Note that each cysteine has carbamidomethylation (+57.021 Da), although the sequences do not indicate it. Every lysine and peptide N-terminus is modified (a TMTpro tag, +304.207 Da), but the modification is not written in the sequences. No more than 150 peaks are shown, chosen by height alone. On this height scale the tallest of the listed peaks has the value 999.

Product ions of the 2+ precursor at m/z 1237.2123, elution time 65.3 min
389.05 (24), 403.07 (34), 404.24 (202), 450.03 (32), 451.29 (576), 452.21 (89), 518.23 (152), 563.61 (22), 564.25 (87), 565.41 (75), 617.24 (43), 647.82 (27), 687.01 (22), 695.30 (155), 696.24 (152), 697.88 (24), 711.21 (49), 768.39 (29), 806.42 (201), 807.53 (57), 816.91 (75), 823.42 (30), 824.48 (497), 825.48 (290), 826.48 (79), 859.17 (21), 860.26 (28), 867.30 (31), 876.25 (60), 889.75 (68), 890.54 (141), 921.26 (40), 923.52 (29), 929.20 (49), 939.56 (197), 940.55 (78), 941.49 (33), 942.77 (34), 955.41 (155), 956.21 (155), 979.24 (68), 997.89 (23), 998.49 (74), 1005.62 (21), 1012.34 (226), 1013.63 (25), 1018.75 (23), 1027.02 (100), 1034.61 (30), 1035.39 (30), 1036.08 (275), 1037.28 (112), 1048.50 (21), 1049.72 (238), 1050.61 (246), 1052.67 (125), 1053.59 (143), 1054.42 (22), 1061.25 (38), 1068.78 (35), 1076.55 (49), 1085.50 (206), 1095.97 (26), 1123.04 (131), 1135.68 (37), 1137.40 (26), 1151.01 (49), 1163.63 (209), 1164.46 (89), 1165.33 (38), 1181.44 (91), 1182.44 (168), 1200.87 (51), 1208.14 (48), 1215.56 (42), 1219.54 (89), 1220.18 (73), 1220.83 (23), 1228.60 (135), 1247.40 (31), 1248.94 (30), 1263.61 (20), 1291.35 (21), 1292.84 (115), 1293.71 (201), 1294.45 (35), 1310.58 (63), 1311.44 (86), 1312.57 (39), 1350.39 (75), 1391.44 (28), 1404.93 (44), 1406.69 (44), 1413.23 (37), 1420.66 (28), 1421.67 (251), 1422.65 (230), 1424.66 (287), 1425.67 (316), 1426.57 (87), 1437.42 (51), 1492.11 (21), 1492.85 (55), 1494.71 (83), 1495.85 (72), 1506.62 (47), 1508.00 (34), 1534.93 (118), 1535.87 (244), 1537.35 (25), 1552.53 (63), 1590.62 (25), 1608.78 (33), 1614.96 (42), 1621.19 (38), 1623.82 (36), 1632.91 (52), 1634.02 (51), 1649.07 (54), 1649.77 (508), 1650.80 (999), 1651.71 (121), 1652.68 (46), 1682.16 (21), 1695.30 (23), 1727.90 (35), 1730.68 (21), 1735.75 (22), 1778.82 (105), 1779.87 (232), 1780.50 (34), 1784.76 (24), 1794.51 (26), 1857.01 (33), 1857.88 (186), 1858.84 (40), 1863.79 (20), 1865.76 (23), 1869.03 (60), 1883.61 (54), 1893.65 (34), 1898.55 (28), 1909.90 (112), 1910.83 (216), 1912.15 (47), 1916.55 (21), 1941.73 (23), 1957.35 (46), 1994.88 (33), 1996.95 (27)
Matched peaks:
mz,ion
451.29,y1
564.25,y2
695.30,y3
824.48,y4
939.56,y5
1052.67,y6
1181.44,y7
1310.58,y8
1424.66,y9
1857.01,y10
404.24,b1
518.23,b2
617.24,b3
1049.72,b4
1163.63,b5
1292.84,b6
1421.67,b7
1534.93,b8
1649.77,b9
1778.82,b10
1909.90,b11
806.42,y4-H2O
1034.61,y6-H2O
1293.71,y8-NH3
1406.69,y9-H2O
1632.91,b9-NH3
1135.68,a5
452.21,y1 isotope
825.48,y4 isotope
940.55,y5 isotope
1164.46,b5 isotope
1422.65,b7 isotope
1425.67,y9 isotope
1634.02,b9-NH3 isotope
Peptide: VNVKNEEIDEMIK [high]
PTMs: only the fixed ones
Molecular formula: C90[13C]21H188N20[15N]6O33S
Error: +0.8 ppm
Matched intensity: 42%
Bond coverage: 12 of 12
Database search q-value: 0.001
From protein: Myosin regulatory light chain 2, ventricular/cardiac muscle isoform (MYL2, P10916)
Location: 59-71

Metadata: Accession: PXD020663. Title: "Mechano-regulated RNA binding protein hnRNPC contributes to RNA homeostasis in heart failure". The origin of the sample is Homo sapiens. The proteins had been digested by trypsin. Peptides were fragmented with CID and the spectra were recorded on Orbitrap Fusion Lumos. Fragments were measured at unit resolution, so match them within 0.5 m/z.